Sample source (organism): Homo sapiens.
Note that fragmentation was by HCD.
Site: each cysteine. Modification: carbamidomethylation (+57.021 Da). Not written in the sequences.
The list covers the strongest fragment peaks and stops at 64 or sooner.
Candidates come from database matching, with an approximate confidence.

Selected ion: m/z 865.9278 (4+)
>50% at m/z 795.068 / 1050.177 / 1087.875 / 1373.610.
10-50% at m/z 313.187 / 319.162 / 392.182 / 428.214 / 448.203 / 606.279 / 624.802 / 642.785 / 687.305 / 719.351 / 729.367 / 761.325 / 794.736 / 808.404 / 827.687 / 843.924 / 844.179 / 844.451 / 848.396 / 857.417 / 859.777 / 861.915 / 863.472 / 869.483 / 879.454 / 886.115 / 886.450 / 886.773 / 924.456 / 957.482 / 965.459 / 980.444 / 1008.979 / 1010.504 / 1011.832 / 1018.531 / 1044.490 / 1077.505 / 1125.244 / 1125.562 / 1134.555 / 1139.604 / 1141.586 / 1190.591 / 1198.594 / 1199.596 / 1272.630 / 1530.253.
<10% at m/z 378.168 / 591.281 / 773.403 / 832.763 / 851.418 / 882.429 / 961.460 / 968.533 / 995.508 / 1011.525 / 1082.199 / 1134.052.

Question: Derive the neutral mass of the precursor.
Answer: 3459.682 Da, where the mass equals 4 times (m/z − 1.00728).

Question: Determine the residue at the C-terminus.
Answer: Lysine, K.

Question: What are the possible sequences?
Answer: AQLDYVDLYLIHSPMSLKPGEELSPTDEN(deam)GK [confident, 99%]

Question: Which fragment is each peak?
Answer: 1087.875: y29³⁺ | 1050.177: y28³⁺ | 1373.610: y13 | 1077.505: y20²⁺ | 924.456: y25³⁺ | 957.482: y26³⁺ | 1011.832: y27³⁺ | 965.459: y18²⁺ | 313.187: b3 | 687.305: y13²⁺ | 886.450: y24³⁺ isotope | 1008.979: y19²⁺ | 1190.591: y22²⁺ | 448.203: y4 | 761.325: y7 | 428.214: b4 | 392.182: internal-LDY | 319.162: y3 | 1134.555: y21²⁺ isotope | 886.115: y24³⁺ | 378.168: internal-DYV | 961.460: y9 | 591.281: b5 | 1134.052: y21²⁺ | 851.418: y16²⁺

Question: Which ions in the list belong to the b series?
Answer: b3, b4 and b5.